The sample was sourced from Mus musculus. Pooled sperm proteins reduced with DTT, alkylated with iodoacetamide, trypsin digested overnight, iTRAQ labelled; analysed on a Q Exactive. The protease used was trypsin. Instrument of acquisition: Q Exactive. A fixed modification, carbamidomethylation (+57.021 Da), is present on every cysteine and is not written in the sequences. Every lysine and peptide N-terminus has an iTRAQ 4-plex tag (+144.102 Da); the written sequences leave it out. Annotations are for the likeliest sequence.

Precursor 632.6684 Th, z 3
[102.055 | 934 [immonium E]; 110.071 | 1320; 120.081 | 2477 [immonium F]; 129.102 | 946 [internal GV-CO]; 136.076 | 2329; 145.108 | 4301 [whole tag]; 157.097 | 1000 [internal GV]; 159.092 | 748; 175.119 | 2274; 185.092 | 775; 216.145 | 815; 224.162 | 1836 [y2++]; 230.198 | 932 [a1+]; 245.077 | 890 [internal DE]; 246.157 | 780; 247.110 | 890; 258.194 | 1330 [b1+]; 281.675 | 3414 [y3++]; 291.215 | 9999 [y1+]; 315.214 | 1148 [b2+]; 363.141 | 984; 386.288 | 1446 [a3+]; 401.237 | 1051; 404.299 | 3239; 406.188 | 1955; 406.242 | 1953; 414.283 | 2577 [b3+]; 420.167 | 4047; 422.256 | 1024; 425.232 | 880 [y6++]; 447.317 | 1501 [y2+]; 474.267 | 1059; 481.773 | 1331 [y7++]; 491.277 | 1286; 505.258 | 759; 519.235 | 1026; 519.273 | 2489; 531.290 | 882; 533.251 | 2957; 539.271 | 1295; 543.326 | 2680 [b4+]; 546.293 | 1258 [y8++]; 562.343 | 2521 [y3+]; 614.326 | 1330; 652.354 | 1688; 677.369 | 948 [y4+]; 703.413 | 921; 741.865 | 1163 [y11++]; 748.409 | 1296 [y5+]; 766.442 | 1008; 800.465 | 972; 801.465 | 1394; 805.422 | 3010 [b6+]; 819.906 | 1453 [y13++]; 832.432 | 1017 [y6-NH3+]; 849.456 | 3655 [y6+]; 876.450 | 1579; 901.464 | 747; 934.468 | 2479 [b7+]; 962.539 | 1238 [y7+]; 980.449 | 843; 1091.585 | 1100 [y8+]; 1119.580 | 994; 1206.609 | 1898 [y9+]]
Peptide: LGVEFDEITADDRK (firm)
Precursor mass error: -2.4 ppm
Share of listed intensity explained: 57%
Bond coverage: 13 of 13
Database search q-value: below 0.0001
Stretches of unproven order: none